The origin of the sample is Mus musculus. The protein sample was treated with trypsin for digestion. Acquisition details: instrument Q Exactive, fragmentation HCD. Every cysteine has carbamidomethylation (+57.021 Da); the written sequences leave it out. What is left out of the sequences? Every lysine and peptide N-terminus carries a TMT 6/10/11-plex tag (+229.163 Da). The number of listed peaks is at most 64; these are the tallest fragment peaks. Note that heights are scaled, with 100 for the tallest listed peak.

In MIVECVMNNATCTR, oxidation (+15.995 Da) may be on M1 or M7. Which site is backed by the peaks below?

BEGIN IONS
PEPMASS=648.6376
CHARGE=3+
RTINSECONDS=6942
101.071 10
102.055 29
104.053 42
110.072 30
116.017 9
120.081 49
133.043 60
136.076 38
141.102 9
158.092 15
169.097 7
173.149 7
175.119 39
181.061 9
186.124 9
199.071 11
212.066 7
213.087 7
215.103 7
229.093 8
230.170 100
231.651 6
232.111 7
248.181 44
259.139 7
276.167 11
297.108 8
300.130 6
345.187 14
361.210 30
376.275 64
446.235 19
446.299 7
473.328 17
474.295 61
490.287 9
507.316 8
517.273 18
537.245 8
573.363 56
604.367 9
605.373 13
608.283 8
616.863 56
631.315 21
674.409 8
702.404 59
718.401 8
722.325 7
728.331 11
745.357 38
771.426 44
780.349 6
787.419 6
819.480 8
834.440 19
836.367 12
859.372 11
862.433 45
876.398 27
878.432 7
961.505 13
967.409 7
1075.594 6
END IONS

The site turns out to be M7: MIVECVM[Oxidation]NNATCTR. There is a fit between b2 at 474.295, b3 at 573.363 and b4 at 702.404 and M7, and none between b2 at 474.295, b3 at 573.363 and b4 at 702.404 and M1.

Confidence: near certain, 99%
Interpreted peaks: 102.055 = imm. E; 104.053 = imm. M; 133.043 = imm. C(cam); 158.092 = y1-NH3; 175.119 = y1; 230.170 = whole tag; 259.139 = y2-NH3; 276.167 = y2; 300.130 = internal-NNA; 361.210 = b1; 446.299 = a2; 474.295 = b2; 537.245 = y4; 573.363 = b3; 608.283 = y5; 674.409 = a4; 702.404 = b4; 722.325 = y6; 834.440 = a5; 836.367 = y7; 862.433 = b5; 961.505 = b6